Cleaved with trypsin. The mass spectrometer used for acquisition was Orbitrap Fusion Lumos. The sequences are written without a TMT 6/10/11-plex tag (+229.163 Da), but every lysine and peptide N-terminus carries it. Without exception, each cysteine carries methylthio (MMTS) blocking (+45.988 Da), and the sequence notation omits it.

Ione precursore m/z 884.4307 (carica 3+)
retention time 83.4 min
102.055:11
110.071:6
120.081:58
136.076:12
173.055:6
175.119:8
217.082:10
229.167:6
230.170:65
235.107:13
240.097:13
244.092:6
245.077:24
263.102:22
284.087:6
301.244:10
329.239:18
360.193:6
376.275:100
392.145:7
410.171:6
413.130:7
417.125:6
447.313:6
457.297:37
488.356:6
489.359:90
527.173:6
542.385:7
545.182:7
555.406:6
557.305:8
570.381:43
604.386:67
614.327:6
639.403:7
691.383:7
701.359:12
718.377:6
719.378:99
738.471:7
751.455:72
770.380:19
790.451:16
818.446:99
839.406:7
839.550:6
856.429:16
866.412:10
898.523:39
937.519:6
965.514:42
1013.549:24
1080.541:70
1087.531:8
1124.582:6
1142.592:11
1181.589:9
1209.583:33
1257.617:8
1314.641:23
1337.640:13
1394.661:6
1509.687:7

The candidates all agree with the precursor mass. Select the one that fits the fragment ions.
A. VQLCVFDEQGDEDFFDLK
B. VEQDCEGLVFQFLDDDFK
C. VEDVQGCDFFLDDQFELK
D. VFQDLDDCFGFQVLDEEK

Candidate A. Match counts for b and y ions: 20 for A, 3 for B, 3 for C and 2 for D.

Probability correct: 99%
Peak identities:
102.055 → Imm-E
120.081 → Imm-F
173.055 → internal-GD
217.082 → internal-DE-CO
230.170 → whole tag
235.107 → internal-FD-CO
245.077 → internal-DE
263.102 → internal-FD
301.244 → a1
329.239 → b1
376.275 → y1
392.145 → internal-FDE
410.171 → internal-DFF
417.125 → internal-GDED
457.297 → b2
489.359 → y2
542.385 → a3
570.381 → b3
604.386 → y3
691.383 → a4
719.378 → b4
751.455 → y4
790.451 → a5
818.446 → b5
898.523 → y5
937.519 → a6
965.514 → b6
1013.549 → y6
1080.541 → b7
1124.582 → y7-H2O
1142.592 → y7
1181.589 → a8
1209.583 → b8
1257.617 → y8
1314.641 → y9
1337.640 → b9
1394.661 → b10
1509.687 → b11